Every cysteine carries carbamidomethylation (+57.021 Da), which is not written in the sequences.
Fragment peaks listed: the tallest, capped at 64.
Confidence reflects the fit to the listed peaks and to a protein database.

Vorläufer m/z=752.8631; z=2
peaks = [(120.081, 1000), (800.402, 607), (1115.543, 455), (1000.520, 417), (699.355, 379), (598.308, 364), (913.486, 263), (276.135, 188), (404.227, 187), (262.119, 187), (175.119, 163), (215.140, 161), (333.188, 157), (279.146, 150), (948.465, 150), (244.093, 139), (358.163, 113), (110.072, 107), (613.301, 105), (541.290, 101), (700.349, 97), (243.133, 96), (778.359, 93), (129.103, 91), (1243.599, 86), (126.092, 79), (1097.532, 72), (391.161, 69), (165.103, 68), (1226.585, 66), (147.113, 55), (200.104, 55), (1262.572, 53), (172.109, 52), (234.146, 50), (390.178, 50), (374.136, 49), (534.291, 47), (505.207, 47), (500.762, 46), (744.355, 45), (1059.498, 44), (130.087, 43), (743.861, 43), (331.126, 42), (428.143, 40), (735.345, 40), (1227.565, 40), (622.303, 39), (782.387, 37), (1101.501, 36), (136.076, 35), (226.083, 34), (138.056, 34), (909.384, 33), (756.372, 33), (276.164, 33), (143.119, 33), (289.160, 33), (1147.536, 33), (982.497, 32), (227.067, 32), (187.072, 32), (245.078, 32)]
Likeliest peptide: IEDAQGIDESNVSK
How sure: 0.90
Chemical formula: C61H101N17O27 | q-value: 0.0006 | Order not fixed by the main ion series: I1-E2, A4-Q5, G6-I7, D8-E9, S10-V12
Explained peaks: 129.103 (y1-H2O+) | 130.087 (y1-NH3+) | 147.113 (y1+) | 215.140 (a2+) | 234.146 (y2+) | 243.133 (b2+) | 358.163 (b3+) | 534.291 (y5+) | 743.861 (parent-H2O++) | 744.355 (parent-NH3++) | 778.359 (y7+) | 948.465 (y9+) | 1059.498 (y10-NH3+) | 1262.572 (y12+)

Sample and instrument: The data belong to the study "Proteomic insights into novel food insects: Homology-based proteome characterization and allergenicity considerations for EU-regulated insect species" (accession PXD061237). The sample: material: dried whole insect powder. Peptides were generated by digestion with trypsin. What were the spectra measured on? Q Exactive HF.